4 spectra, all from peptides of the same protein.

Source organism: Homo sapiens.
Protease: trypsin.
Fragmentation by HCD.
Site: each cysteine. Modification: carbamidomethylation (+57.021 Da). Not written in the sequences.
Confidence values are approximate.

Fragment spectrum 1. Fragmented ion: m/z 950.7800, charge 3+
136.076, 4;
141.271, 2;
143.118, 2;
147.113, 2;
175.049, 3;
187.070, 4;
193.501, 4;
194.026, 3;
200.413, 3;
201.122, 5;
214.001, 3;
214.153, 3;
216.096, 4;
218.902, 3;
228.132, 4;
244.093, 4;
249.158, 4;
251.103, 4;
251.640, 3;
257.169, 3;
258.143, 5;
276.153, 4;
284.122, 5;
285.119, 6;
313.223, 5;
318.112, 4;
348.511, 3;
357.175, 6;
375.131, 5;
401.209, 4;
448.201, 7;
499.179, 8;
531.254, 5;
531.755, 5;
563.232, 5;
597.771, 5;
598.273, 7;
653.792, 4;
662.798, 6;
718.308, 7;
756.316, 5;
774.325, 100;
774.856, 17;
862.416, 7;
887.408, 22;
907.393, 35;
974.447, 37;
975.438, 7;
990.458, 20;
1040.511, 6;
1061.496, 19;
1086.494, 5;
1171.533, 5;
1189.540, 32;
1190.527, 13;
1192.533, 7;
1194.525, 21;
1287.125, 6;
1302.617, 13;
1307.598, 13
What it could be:
1. DYQQREGIAMDQLLSQSLPNDGDEK	firm
Peaks accounted for: {"147.113": "y1 +K", "276.153": "y2 +E", "448.201": "y4 +GD", "563.232": "y5 +D", "774.325": "y7 +PN", "887.408": "y8 +L", "974.447": "y9 +S", "1189.540": "y11 +SQ", "1302.617": "y12 +L", "990.458": "b8", "1061.496": "b9 +A", "531.254": "b9(2+)", "1192.533": "b10 +M", "718.308": "b12(2+) +DQ", "774.856": "b13(2+) +L", "258.143": "y2-H2O", "216.096": "y4-NH3(2+)", "756.316": "y7-H2O", "1171.533": "y11-H2O", "251.103": "a2", "187.070": "int. EG", "201.122": "int. LS", "244.093": "int. DQ", "318.112": "int. AMD", "357.175": "int. DQL", "375.131": "int. MDQ", "499.179": "int. PNDGD", "136.076": "Y immonium", "531.755": "b9(2+)+i"}

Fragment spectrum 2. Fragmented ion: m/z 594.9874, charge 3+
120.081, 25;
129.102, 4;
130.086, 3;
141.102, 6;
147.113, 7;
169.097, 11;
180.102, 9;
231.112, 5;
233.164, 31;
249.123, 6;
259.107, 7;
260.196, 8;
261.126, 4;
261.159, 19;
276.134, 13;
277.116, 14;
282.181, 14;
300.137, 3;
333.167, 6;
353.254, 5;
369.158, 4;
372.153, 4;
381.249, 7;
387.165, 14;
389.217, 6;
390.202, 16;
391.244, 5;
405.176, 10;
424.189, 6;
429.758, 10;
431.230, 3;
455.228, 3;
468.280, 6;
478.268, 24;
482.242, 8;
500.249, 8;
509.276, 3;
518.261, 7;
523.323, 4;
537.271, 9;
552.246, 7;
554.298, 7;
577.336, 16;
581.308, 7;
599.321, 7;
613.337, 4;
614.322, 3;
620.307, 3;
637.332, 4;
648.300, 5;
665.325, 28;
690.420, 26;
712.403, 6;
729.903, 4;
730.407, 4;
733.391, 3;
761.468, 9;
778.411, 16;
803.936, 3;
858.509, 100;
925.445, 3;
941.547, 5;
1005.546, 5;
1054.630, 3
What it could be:
1. IFEFQLM[+15.9949]PALVSMLK	firm
Peaks accounted for: {"147.113": "y1 +K", "260.196": "y2 +L", "478.268": "y4 +SM", "577.336": "y5 +V", "690.420": "y6 +L", "858.509": "y8 +PA", "429.758": "y8(2+)", "1005.546": "y9 +M[+15.9949]", "261.159": "b2 +IF", "390.202": "b3 +E", "537.271": "b4 +F", "665.325": "b5 +Q", "778.411": "b6 +L", "925.445": "b7 +M[+15.9949]", "129.102": "y1-H2O", "130.086": "y1-NH3", "941.547": "y9-CH4SO", "1054.630": "y10-CH4SO", "648.300": "b5-NH3", "233.164": "a2", "509.276": "a4", "637.332": "a5", "141.102": "int. PA-CO", "169.097": "int. PA", "249.123": "int. FE-CO", "259.107": "int. FE-H2O", "261.126": "int. LM[+15.9949]", "276.134": "int. FQ", "277.116": "int. FE", "282.181": "int. PAL", "381.249": "int. PALV", "387.165": "int. EFQ-H2O", "389.217": "int. FQL", "405.176": "int. EFQ", "424.189": "int. FEF", "431.230": "int. LVSM", "468.280": "int. PALVS", "518.261": "int. EFQL", "552.246": "int. FEFQ", "599.321": "int. PALVSM", "120.081": "F immonium"}

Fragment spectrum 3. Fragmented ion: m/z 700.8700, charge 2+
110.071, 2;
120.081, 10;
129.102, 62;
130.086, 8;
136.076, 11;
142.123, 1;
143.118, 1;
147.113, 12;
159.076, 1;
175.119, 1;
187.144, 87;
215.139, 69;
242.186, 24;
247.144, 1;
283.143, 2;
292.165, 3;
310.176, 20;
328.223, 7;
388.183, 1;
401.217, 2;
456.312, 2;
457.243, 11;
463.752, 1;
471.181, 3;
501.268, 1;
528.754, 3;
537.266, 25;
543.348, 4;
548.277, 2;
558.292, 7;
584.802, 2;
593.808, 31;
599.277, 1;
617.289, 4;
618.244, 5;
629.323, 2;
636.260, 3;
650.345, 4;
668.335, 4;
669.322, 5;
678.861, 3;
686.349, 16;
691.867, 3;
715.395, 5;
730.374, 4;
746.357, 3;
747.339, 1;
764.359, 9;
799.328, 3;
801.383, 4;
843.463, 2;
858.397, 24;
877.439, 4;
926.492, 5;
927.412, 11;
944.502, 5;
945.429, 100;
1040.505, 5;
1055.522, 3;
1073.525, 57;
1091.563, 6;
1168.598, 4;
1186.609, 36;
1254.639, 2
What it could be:
1. TIIKSGDQTFYK	good
Peaks accounted for: {"147.113": "y1 +K", "310.176": "y2 +Y", "457.243": "y3 +F", "558.292": "y4 +T", "686.349": "y5 +Q", "801.383": "y6 +D", "858.397": "y7 +G", "945.429": "y8 +S", "1073.525": "y9 +K", "537.266": "y9(2+)", "1186.609": "y10 +I", "593.808": "y10(2+)", "650.345": "y11(2+) +I", "215.139": "b2 +TI", "328.223": "b3 +I", "543.348": "b5 +KS", "715.395": "b7 +GD", "843.463": "b8 +Q", "944.502": "b9 +T", "1091.563": "b10 +F", "1254.639": "b11 +Y", "129.102": "y1-H2O", "130.086": "y1-NH3", "292.165": "y2-H2O", "668.335": "y5-H2O", "669.322": "y5-NH3", "927.412": "y8-H2O", "1055.522": "y9-H2O", "528.754": "y9-NH3(2+)", "1168.598": "y10-H2O", "584.802": "y10-H2O(2+)", "926.492": "b9-H2O", "463.752": "b9-H2O(2+)", "187.144": "a2", "691.867": "precursor-H2O(2+)", "242.186": "int. IK", "388.183": "int. KSGD", "120.081": "F immonium", "136.076": "Y immonium"}

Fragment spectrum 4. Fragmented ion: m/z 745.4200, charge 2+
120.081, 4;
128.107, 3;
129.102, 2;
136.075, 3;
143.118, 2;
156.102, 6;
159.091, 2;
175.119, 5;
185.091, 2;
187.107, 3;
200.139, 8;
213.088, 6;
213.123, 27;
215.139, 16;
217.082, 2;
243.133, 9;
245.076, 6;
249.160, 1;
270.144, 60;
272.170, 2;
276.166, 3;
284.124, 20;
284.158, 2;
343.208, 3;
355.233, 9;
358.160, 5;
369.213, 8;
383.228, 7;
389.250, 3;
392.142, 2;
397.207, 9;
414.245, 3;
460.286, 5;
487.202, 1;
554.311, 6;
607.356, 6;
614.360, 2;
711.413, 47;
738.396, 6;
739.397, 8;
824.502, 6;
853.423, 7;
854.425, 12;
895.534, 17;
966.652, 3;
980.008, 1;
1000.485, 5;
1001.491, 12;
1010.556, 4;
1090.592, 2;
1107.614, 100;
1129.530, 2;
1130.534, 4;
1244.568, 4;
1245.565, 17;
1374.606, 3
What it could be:
1. [+42.0106]-LGGIPDALPTVAAPR	firm
Peaks accounted for: {"175.119": "y1 +R", "272.170": "y2 +P", "343.208": "y3 +A", "414.245": "y4 +A", "614.360": "y6 +TV", "711.413": "y7 +P", "824.502": "y8 +L", "895.534": "y9 +A", "1010.556": "y10 +D", "1107.614": "y11 +P", "554.311": "y11(2+)", "156.102": "b1 +[+42.0106]-L", "213.123": "b2 +G", "270.144": "b3 +G", "383.228": "b4 +I", "1090.592": "y11-NH3", "128.107": "a1", "355.233": "a4", "185.091": "int. PD-CO", "213.088": "int. PD", "284.124": "int. PDA", "369.213": "int. PTVA", "397.207": "int. IPDA"}

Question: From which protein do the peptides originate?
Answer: Programmed cell death protein 2-like (PDCD2L, Q9BRP1).

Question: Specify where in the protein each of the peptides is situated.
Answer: LGGIPDALPTVAAPR (32-46), DYQQREGIAMDQLLSQSLPNDGDEK (213-237), TIIKSGDQTFYK (241-252), IFEFQLMPALVSMLK (297-311).

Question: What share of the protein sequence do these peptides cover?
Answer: The sequence coverage is 67 of 358 residues, equal to 19%.